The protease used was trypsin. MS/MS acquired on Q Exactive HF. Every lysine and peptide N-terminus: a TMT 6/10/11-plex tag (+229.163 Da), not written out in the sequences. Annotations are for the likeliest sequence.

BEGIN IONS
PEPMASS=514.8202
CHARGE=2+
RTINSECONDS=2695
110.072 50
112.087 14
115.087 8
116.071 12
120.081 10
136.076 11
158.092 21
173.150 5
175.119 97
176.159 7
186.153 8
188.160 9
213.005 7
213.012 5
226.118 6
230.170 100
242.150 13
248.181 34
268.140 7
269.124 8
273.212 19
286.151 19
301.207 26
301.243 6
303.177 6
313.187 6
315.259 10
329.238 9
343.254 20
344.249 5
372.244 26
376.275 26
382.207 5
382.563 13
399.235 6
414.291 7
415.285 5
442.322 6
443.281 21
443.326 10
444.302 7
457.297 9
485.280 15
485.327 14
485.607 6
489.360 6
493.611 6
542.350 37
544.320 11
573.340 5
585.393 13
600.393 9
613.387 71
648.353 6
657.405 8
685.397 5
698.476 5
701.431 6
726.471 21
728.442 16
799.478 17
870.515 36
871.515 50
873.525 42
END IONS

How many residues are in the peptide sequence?
8 residues in total.

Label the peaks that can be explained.
175.12 = y1, 303.18 = y2, 544.32 = y5, 657.41 = y6, 728.44 = y7, 301.21 = b1, 372.24 = b2, 485.33 = b3, 542.35 = b4, 613.39 = b5, 726.47 = b6, 158.09 = y1-NH3, 286.15 = y2-NH3, 399.24 = y3-NH3, 273.21 = a1, 344.25 = a2, 585.39 = a5, 698.48 = a6, 242.15 = int(ALG), 313.19 = int(ALQ), 112.09 = Imm-R-NH3, 230.17 = intact tag

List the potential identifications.
AALGALQR
Reliability: very high
Close rivals: n/a

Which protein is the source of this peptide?
Iron-sulfur cluster assembly factor IBA57 (IBA57, F7ADX1), residues 172 to 179; it is shared, with other genes numbering 1.